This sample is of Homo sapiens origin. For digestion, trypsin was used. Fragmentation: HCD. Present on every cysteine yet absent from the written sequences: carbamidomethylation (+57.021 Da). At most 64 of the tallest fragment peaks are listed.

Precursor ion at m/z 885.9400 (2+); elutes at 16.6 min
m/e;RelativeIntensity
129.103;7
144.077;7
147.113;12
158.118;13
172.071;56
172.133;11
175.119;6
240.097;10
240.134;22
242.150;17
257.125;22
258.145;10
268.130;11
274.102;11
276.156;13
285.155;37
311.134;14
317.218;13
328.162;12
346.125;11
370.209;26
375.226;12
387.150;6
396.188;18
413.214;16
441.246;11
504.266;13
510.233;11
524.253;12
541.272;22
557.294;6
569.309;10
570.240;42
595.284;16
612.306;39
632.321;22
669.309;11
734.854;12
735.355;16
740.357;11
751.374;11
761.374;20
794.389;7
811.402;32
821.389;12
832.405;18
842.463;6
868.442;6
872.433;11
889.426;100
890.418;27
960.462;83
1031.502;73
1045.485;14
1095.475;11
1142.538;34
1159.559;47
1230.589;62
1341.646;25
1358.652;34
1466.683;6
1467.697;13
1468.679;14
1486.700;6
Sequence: [+43.0058]-QLQQAQAAGAEQEVEK
Estimated probability: 0.99
Alternatives: none
Mods: carbamylation on the N-terminus; Calculated mass: 1769.8544 Da; Error: +6.2 ppm; Explained intensity: 71%; Backbone bonds with an ion: 15 of 15; From protein: Flap endonuclease 1 (FEN1, P39748); Taxon: Homo sapiens; Measured neutral mass: 1769.865 Da; Stretches of unproven order: none
Marked peaks:
ion	m/z
y1-H2O	129.103
a1	144.077
y1	147.113
b1	172.071
internal LQ	242.150
internal QQ	257.125
y2-H2O	258.145
b2-NH3	268.130
y2	276.156
b2	285.155
internal QQA	328.162
internal LQQ	370.209
y3	375.226
internal EQE	387.150
b3-NH3	396.188
b3	413.214
internal LQQA	441.246
y4	504.266
b4	541.272
b5-NH3	595.284
b5	612.306
y5	632.321
y14-H2O²⁺	734.854
y14-NH3²⁺	735.355
y6	761.374
b7	811.402
y7	832.405
y8	889.426
y9	960.462
y10	1031.502
y11-NH3	1142.538
y11	1159.559
y12	1230.589
y13	1358.652
y14	1486.700